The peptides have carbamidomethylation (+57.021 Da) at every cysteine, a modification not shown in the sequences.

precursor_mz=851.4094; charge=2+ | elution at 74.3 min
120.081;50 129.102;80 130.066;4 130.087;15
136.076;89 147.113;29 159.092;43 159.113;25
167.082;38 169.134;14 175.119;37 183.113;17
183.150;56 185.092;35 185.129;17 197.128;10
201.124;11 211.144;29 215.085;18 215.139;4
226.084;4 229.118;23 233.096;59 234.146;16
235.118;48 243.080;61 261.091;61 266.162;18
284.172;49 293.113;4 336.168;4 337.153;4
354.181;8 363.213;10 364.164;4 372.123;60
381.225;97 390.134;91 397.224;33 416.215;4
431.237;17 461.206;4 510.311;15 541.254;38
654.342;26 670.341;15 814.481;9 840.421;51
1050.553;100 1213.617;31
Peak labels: 147.113: y1; 284.172: y2; 381.225: y3; 541.254: y4; 654.342: y5; 840.421: y6; 1050.553: y8; 1213.617: y9; 261.091: b2; 390.134: b3; 129.102: y1-H2O; 130.087: y1-NH3; 266.162: y2-H2O; 363.213: y3-H2O; 243.080: b2-H2O; 372.123: b3-H2O; 233.096: a2; 183.150: int PI-CO; 201.124: int EV-CO; 211.144: int PI; 229.118: int EV; 235.118: int PH; 397.224: int PIW; 510.311: int PIWL; 670.341: int PIWLC; 136.076: immonium Y; 159.092: immonium W
Putative IDs:
1. EMEVYPIWLCPHK | almost certain
PTMs: only the fixed ones | Monoisotopic mass: 1700.8055 Da | Precursor error: -0.7 ppm | Intensity explained: 78% | Neutral mass: 1700.804 Da | Residues whose order the peaks leave open: E1-M2, P6-I7

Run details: The sample analysed here came from Arabidopsis thaliana. Sample conditions: strain: Col-0; material: roots; treatment: naphthyl acetic acid; dose: 5 µM; time: 3 days after treatment (17 days growth); medium: 0.3x Murashige and Skoog, 1% sucrose, liquid; extract: anti-GFP co-immunoprecipitation of crosslinked microsomes. Enzyme: trypsin. MS instrument: Q Exactive.